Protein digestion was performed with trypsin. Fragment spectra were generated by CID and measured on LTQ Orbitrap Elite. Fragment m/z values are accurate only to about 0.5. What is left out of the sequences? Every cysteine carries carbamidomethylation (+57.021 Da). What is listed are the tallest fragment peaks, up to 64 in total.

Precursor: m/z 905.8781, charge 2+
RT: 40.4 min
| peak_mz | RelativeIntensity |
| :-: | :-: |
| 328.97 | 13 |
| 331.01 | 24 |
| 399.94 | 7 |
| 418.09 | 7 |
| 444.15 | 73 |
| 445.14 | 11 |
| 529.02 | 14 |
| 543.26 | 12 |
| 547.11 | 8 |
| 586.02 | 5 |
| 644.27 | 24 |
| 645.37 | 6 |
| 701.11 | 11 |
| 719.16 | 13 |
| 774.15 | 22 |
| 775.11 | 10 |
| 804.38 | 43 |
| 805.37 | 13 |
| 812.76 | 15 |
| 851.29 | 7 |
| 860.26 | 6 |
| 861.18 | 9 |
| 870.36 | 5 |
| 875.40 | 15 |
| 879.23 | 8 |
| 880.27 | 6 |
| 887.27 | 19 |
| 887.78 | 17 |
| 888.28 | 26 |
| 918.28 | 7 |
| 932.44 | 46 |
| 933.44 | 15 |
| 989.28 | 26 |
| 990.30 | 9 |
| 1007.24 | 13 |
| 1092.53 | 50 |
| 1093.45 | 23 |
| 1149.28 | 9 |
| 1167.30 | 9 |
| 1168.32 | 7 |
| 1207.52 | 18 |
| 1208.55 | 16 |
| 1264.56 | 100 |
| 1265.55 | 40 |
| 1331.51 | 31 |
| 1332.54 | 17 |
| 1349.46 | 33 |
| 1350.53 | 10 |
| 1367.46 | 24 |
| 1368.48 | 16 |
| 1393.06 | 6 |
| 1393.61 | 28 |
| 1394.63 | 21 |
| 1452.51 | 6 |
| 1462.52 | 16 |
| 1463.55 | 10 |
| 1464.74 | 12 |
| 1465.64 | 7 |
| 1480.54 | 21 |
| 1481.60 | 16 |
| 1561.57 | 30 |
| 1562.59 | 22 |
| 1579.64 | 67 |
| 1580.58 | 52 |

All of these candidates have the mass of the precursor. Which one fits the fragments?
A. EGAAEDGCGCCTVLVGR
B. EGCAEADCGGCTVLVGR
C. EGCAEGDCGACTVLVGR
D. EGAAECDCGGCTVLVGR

Candidate C, EGCAEGDCGACTVLVGR. Matched b and y ions: 12 for A, 18 for B, 22 for C and 14 for D.

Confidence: near certain
Annotation: 444.15 [y4], 543.26 [y5], 644.27 [y6], 804.38 [y7], 875.40 [y8], 932.44 [y9], 1092.53 [y10], 1207.52 [y11], 1264.56 [y12], 1393.61 [y13], 1464.74 [y14], 812.76 [y15²⁺], 418.09 [b4], 547.11 [b5], 719.16 [b7], 879.23 [b8], 1007.24 [b10], 1167.30 [b11], 1367.46 [b13], 1480.54 [b14], 1579.64 [b15], 328.97 [b3-H2O], 701.11 [b7-H2O], 861.18 [b8-H2O], 918.28 [b9-H2O], 989.28 [b10-H2O], 1149.28 [b11-H2O], 1349.46 [b13-H2O], 1462.52 [b14-H2O], 1561.57 [b15-H2O], 851.29 [a8], 1452.51 [a14], 445.14 [y4 13C], 645.37 [y6 13C], 805.37 [y7 13C], 880.27 [b8 13C], 933.44 [y9 13C], 990.30 [b10-H2O 13C], 1093.45 [y10 13C], 1168.32 [b11 13C], 1208.55 [y11 13C], 1265.55 [y12 13C], 1350.53 [b13-H2O 13C], 1368.48 [b13 13C], 1394.63 [y13 13C], 1463.55 [b14-H2O 13C], 1465.64 [y14 13C], 1481.60 [b14 13C], 1562.59 [b15-H2O 13C], 1580.58 [b15 13C]